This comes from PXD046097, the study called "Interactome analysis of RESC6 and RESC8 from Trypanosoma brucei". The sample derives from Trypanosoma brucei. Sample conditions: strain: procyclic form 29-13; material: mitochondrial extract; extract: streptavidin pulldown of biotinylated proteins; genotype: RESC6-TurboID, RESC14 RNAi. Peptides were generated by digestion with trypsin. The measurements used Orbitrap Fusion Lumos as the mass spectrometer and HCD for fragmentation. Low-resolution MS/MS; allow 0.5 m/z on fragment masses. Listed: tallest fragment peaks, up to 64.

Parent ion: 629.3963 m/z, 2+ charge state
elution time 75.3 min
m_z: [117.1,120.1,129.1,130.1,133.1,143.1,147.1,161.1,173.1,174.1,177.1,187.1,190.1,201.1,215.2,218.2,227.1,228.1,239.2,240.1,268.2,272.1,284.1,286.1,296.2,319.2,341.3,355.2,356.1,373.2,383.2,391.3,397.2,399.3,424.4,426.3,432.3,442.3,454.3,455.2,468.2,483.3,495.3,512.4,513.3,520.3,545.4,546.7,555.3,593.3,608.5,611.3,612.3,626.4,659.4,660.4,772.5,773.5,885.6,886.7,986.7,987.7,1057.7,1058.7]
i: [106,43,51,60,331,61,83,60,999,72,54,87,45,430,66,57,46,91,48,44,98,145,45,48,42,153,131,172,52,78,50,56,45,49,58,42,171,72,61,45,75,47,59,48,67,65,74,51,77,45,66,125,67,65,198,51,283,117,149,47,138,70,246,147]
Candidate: SIATILNIITAK
Confidence in the match: 99%
Modifications: none
Molecular formula: C57H104N14O17
Calculated mass: 1256.7704 Da
Precursor mass error: +6.1 ppm
Intensity explained: 59%
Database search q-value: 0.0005
Organism: Trypanosoma brucei
What each peak is: [(173.1, "a2"), (201.1, "b2"), (772.5, "y7"), (1057.7, "y10"), (659.4, "y6"), (355.2, "b4-H2O"), (432.3, "y4"), (319.2, "y3"), (885.6, "y8"), (1058.7, "y10 M+1"), (272.1, "b3"), (986.7, "y9"), (773.5, "y7 M+1"), (147.1, "y1"), (373.2, "b4"), (468.2, "b5-H2O"), (545.4, "y5"), (987.7, "y9 M+1"), (130.1, "y1-NH3"), (218.2, "y2"), (356.1, "b4-H2O M+1"), (660.4, "y6 M+1"), (129.1, "y1-H2O"), (886.7, "y8 M+1")]